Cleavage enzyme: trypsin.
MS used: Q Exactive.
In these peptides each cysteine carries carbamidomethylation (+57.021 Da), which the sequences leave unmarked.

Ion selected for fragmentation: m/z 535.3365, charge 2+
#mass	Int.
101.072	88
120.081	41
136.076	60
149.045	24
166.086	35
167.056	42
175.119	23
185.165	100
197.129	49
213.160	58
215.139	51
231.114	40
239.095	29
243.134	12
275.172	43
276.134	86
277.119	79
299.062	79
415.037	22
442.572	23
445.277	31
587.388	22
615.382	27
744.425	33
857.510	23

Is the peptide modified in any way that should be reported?
No modifications to list.

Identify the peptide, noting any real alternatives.
VLLEGLGIGAK
Certainty: 0.99

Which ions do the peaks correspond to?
{"a2": 185.165, "b2": 213.160, "y3": 275.172, "y5": 445.277, "y7": 615.382, "y8": 744.425, "y9": 857.510}

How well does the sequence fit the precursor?
The mass error is +3.9 ppm, as the calculated m/z is 535.3344.

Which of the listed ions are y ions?
y3, y5, y7, y8 and y9.